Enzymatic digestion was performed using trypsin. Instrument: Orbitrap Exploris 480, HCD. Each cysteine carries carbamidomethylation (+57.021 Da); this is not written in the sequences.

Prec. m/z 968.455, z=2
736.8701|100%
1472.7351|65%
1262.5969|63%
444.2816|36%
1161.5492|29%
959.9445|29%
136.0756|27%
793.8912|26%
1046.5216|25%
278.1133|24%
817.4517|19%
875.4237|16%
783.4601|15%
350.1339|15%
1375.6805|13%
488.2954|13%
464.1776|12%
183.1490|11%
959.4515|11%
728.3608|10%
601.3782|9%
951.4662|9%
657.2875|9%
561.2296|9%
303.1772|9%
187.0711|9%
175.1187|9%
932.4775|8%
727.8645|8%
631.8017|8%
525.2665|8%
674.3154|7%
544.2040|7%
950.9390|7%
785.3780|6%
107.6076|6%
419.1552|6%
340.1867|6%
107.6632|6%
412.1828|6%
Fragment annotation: {"Imm-Y": 136.08, "y1": 175.12, "b2": 187.07, "internal YN": 278.11, "y2": 303.18, "b3": 350.13, "b4": 464.18, "y4": 488.30, "b5-NH3": 544.20, "b5": 561.23, "y5": 601.38, "y11^2": 631.80, "b6-NH3": 657.29, "b6": 674.32, "y13-H2O^2": 727.86, "y13-NH3^2": 728.36, "y13^2": 736.87, "y14-NH3^2": 785.38, "y14^2": 793.89, "y7": 817.45, "y15^2": 875.42, "y8": 932.48, "prec-H2O^2": 959.45, "prec-NH3^2": 959.94, "y9": 1046.52, "y10": 1161.55, "y11": 1262.60, "y12": 1375.68, "y13": 1472.74}
Candidate peptides:
* GEYNPITDNDSELGKQR	99%
Formula: C80H126N24O32; Theoretical neutral mass: 1934.8970 Da; Explained intensity: 84%; Order taken from the database: G1-E2, S11-E12, G14-K15